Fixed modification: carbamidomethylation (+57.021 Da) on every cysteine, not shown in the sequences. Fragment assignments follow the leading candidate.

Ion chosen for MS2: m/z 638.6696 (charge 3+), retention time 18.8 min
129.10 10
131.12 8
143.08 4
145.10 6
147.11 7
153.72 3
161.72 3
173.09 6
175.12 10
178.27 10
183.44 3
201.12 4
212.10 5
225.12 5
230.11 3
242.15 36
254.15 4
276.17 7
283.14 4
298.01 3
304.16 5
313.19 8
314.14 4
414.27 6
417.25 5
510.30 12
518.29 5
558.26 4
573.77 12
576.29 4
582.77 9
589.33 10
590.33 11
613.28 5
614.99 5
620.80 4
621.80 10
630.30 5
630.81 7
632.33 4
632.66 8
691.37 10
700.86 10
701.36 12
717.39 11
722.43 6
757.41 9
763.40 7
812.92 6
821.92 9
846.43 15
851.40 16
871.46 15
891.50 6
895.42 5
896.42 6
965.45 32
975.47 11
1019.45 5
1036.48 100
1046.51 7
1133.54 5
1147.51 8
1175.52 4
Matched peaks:
* 147.11 = y1+
* 414.27 = y4+
* 763.40 = y7+
* 891.50 = y8+
* 510.30 = y9++
* 632.33 = y11++
* 700.86 = y12++
* 757.41 = y13++
* 821.92 = y14++
* 871.46 = y15++
* 173.09 = b2+
* 895.42 = b8+
* 129.10 = y1-H2O+
* 812.92 = y14-H2O++
* 254.15 = b3-H2O+
* 145.10 = a2+
* 701.36 = y12++ M+1
Top candidate: ATVELHEDKKEGYPAVK, 0.99
PTMs: none | Molecular formula: C85H136N22O28 | Error: -1.3 ppm | Bond coverage: 10 of 16 | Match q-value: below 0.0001 | Organism: Mus musculus | Precursor neutral mass: 1912.987 Da | Stretches of unproven order: A1-T2, E7-D8, E11-Y13, P14-V16
Probably co-isolated: AASAEEQATIER/2 at m/z 638.31, with b2+ 143.08, y1+ 175.12, b3+ 230.11, y2+ 304.16, y3+ 417.25, y4+ 518.29, y5+ 589.33, y6+ 717.39, y8+ 975.47, y10+ 1133.54

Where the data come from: Material from Mus musculus was analysed. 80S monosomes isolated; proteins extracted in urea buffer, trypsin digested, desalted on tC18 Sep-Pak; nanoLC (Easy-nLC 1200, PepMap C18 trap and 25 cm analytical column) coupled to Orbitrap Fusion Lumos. Recorded for this sample: material: kidney; time: adult; extract: 80S ribosome (monosome) proteins. Digestion enzyme: trypsin. Tandem mass spectra were obtained on Orbitrap Fusion Lumos by means of HCD fragmentation.